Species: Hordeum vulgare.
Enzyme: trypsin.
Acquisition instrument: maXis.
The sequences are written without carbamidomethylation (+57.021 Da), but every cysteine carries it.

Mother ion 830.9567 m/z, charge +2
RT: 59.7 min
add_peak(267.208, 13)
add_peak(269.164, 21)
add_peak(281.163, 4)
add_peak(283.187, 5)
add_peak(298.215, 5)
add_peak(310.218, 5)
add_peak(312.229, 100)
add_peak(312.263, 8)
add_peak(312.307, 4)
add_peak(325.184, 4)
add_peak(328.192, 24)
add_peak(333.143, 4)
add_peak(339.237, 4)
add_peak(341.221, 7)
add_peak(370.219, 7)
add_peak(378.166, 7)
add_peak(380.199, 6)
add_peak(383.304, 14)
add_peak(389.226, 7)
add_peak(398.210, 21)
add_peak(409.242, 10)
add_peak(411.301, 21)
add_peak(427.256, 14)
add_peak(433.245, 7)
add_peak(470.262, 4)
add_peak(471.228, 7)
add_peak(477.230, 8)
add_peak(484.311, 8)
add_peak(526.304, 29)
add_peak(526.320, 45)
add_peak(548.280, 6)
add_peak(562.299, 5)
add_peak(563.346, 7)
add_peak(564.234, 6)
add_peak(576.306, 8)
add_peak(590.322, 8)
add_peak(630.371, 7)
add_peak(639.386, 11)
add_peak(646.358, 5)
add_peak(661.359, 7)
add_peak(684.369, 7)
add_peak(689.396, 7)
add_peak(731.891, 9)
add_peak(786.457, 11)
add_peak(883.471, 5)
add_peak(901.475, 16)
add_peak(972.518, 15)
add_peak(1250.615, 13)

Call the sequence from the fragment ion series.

Precursor m/z 830.9567, charge 2+, neutral mass 1659.899 Da.

The y series is read from the C-terminus and starts from water plus a proton (19.018):
y2 269.164: +250.146 = tentatively H + L/I, order unknown
y3 398.210: +129.046 = E
y4 526.304: +128.094 = K
y5 639.386: +113.082 = L/I
y6 786.457: +147.071 = F
y7 901.475: +115.018 = D
y8 972.518: +71.043 = A
y10 1250.615: +278.097 = tentatively D + Y, or F + M, order unknown
Interval from the last y ion to the full peptide (MH+): 410.29 = a gap of unknown composition

Beginning at a proton (1.007), read the b ions from the N-terminus:
b? 312.229: +311.222 = a gap of unknown composition
b? 411.301: +99.072 = V
b? 526.320: +115.019 = D
b? 689.396: +163.076 = Y

These singly charged ions give only part of the sequence: [gap 311.222]VDYADFLKE[gap 250.146]. L is written for L/I.

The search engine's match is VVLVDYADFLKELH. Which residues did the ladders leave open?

- VVL: calculated 311.221, observed 311.222
- LH: calculated 250.143, observed 250.146
Total: 1659.887 Da calculated, 1659.899 Da from the precursor.

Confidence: 0.99
Fragment assignments:
269.164,y2
312.229,b3
378.166,internal-VDY
380.199,y3-H2O
383.304,a4
398.210,y3
411.301,b4
427.256,internal-VLVD
526.304,y4
526.320,b5
639.386,y5
689.396,b6
731.891,y12++
786.457,y6
883.471,y7-H2O
901.475,y7
972.518,y8
1250.615,y10